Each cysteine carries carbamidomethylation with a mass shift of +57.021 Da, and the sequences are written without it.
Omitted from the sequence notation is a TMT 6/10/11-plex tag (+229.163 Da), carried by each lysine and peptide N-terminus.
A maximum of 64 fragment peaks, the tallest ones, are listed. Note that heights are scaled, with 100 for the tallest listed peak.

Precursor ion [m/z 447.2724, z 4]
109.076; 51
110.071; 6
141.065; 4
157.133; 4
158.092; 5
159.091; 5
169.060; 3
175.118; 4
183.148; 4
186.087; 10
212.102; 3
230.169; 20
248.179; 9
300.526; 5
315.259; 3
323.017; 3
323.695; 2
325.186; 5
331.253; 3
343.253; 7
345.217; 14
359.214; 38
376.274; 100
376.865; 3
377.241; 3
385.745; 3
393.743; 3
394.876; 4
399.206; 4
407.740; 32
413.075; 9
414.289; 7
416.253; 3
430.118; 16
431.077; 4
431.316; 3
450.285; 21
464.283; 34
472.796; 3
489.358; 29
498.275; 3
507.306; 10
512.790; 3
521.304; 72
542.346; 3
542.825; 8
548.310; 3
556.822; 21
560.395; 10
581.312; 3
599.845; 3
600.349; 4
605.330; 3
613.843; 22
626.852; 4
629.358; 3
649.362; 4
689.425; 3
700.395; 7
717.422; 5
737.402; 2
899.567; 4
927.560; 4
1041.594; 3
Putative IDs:
#1 RPYAPINANAIK (high, 99%)
Mods: only the fixed ones; Bond coverage: 9 of 11; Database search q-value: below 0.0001; From protein: Metastasis-associated protein MTA2 (Mta2, Q9R190)
Peak labels:
- 376.274: y_1
- 489.358: y_2
- 560.395: y_3
- 323.695: b_3++
- 717.422: b_4
- 359.214: b_4++
- 407.740: b_5++
- 927.560: b_6
- 464.283: b_6++
- 1041.594: b_7
- 521.304: b_7++
- 556.822: b_8++
- 613.843: b_9++
- 649.362: b_10++
- 629.358: b_3-NH3
- 700.395: b_4-NH3
- 512.790: b_7-NH3++
- 548.310: b_8-NH3++
- 605.330: b_9-NH3++
- 689.425: a_4
- 899.567: a_6
- 158.092: internal-NA-CO
- 186.087: internal-NA
- 325.186: internal-PIN
- 230.169: intact tag

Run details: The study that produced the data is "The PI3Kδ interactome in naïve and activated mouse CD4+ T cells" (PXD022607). Source species: Mus musculus. The sample: material: CD4+ T cell blasts; extract: streptavidin affinity purification; mixed: p110δ-AviTag vs control pull-down, unstimulated vs TCR-stimulated. The proteins underwent trypsin digestion. Instrument and fragmentation method: Q Exactive Plus, HCD.